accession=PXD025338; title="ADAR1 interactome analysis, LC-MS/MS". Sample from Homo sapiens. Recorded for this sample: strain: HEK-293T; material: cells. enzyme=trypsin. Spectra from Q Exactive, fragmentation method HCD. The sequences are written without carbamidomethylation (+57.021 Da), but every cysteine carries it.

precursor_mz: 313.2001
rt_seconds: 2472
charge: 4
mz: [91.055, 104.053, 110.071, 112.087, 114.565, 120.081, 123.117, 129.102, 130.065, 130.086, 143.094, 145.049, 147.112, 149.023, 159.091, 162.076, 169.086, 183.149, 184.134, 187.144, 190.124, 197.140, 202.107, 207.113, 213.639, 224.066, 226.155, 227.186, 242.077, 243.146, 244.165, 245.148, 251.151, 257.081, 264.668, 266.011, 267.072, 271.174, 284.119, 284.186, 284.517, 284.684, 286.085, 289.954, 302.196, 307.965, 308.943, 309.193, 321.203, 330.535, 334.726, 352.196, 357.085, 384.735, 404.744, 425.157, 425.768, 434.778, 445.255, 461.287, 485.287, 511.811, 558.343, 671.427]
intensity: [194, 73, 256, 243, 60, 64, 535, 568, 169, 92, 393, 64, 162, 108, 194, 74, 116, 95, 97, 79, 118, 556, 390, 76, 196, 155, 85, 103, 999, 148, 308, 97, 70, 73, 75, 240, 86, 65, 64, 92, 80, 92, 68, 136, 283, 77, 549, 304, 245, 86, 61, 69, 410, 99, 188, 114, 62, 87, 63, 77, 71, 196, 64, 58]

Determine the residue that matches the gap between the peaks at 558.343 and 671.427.
Taking the difference yields 113.084, in agreement with leucine or isoleucine (L/I), residue mass 113.084.

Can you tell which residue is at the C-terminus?
K (lysine).

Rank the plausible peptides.
KVTLHIKWPK (99%)

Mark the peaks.
110.071,imm H
129.102,y1-H2O
130.086,y1-NH3
147.112,y1
159.091,imm W
207.113,y3-NH3++
226.155,y2-H2O
244.165,y2
308.943,precursor-NH3++++
309.193,precursor-NH3++++ 13C
404.744,y6++
461.287,y7++
511.811,y8++
558.343,y4
671.427,y5

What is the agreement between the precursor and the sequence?
The calculated m/z is 313.1999, so the error is +0.5 ppm.

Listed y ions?
y1, y2, y4, y5, y6, y7 and y8.